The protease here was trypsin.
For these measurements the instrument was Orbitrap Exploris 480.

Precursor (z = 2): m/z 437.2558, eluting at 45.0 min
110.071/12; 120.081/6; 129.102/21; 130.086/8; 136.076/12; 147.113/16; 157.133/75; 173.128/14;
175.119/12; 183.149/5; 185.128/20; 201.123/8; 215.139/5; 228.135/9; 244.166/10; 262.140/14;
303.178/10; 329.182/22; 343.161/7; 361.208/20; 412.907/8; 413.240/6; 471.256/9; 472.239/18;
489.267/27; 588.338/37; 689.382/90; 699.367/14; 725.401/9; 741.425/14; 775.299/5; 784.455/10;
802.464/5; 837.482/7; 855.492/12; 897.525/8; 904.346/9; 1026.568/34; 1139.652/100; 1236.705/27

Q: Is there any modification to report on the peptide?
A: No, none to report.

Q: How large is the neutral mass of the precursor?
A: Mass (neutral) 872.497 Da, computed as (m/z − 1.00728) × 2.

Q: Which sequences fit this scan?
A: ALTVQVDK
Posterior probability: 0.99

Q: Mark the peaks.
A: 689.38 y6 | 157.13 a2 | 588.34 y5 | 489.27 y4 | 329.18 int(TVQ) | 129.10 y1-H2O | 185.13 b2 | 361.21 y3 | 472.24 y4-NH3 | 147.11 y1 | 173.13 int(TV-CO) | 262.14 y2 | 784.46 y7-H2O | 228.14 int(VQ) | 471.26 y4-H2O | 130.09 y1-NH3 | 201.12 int(TV) | 343.16 int(QVD) | 215.14 int(LT) | 802.46 y7

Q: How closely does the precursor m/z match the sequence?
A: A theoretical m/z of 437.2556 puts the error at +0.4 ppm.

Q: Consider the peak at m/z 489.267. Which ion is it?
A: Ion: y4. m/z: 489.267. Corresponds to the last 4 residues (QVDK), charge 1+.

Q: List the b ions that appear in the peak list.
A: b2.

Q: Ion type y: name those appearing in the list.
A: y1, y2, y3, y4, y5, y6 and y7.